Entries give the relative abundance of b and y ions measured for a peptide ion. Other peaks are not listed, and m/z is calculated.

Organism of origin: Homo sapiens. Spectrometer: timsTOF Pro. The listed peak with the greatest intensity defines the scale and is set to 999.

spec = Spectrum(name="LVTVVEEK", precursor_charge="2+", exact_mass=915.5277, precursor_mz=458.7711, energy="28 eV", mz=np.array([276.155, 314.207, 405.198, 504.266, 603.335, 704.383, 803.451]), intensity=np.array([343, 282, 866, 645, 246, 999, 266]), assignment=["y2", "b3", "y3", "y4", "y5", "y6", "y7"])

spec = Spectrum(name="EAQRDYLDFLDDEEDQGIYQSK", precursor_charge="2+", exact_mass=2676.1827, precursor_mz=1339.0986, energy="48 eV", mz=np.array([525.267, 600.274, 695.372, 823.431, 938.458, 991.448, 1138.516, 1196.543, 1251.600, 1366.627]), intensity=np.array([444, 466, 577, 414, 67, 999, 392, 348, 133, 133]), assignment=["y4", "b5", "y6", "y7", "y8", "b8", "b9", "y10", "b10", "b11"])

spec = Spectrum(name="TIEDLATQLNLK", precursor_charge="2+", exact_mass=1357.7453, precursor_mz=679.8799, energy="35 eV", mz=np.array([215.139, 344.182, 374.240, 459.209, 487.324, 572.293, 615.382, 716.430, 744.377, 787.467, 872.436, 900.551, 1015.578, 1144.621]), intensity=np.array([408, 369, 539, 329, 662, 266, 975, 678, 40, 999, 242, 404, 206, 230]), assignment=["b2", "b3", "y3", "b4", "y4", "b5", "y5", "y6", "b7", "y7", "b8", "y8", "y9", "y10"])

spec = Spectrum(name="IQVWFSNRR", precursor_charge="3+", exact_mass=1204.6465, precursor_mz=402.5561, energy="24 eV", mz=np.array([340.185, 433.225, 482.759, 516.275, 527.298, 546.789, 679.363]), intensity=np.array([618, 439, 999, 367, 345, 855, 129]), assignment=["y5²⁺", "y6²⁺", "y7²⁺", "b8²⁺", "b4", "y8²⁺", "y5"])

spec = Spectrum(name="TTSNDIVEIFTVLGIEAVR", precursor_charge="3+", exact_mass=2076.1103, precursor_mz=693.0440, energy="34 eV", mz=np.array([274.187, 345.224, 379.232, 404.178, 474.267, 519.205, 552.824, 587.351, 632.289, 644.373, 723.422, 731.357, 757.457, 856.525, 860.400, 957.573, 973.484, 1104.641, 1120.552, 1217.725, 1221.600]), intensity=np.array([51, 62, 43, 38, 86, 94, 46, 256, 93, 999, 48, 57, 466, 121, 96, 87, 118, 36, 56, 32, 11]), assignment=["y2", "y3", "y7²⁺", "b4", "y4", "b5", "y10²⁺", "y5", "b6", "y6", "y13²⁺", "b7", "y7", "y8", "b8", "y9", "b9", "y10", "b10", "y11", "b11"])

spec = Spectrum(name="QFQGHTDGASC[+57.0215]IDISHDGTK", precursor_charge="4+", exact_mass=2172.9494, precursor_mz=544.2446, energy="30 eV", mz=np.array([322.654, 420.209, 436.709, 557.268, 598.273, 644.300, 680.812, 757.384, 788.849, 809.352, 872.411, 877.881, 985.495]), intensity=np.array([999, 495, 674, 461, 378, 800, 466, 679, 383, 437, 388, 310, 242]), assignment=["y6²⁺", "y4", "y8²⁺", "y5", "b5", "y6", "y13²⁺", "y7", "y15²⁺", "b15²⁺", "y8", "b16²⁺", "y9"])

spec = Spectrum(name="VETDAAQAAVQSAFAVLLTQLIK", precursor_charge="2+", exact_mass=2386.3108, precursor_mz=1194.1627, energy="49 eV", mz=np.array([330.166, 373.281, 445.193, 501.340, 516.230, 587.267, 602.387, 715.326, 715.471, 786.363, 828.555, 857.400, 927.624, 956.468, 998.661, 1084.527, 1171.559, 1242.596, 1303.798, 1431.857, 1672.854]), intensity=np.array([296, 999, 631, 664, 361, 421, 677, 624, 545, 861, 519, 401, 624, 670, 500, 388, 381, 263, 473, 204, 158]), assignment=["b3", "y3", "b4", "y4", "b5", "b6", "y5", "b7", "y6", "b8", "y7", "b9", "y8", "b10", "y9", "b11", "b12", "b13", "y12", "y13", "b17"])

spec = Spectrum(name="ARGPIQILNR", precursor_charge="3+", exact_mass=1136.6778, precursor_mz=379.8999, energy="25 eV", mz=np.array([228.146, 285.167, 289.162, 382.220, 402.246, 427.266, 495.304, 515.330, 533.828, 623.362, 643.389, 736.446, 756.473]), intensity=np.array([149, 102, 231, 114, 999, 110, 734, 847, 98, 530, 323, 69, 148]), assignment=["b2", "b3", "y2", "b4", "y3", "y7²⁺", "b5", "y4", "y9²⁺", "b6", "y5", "b7", "y6"])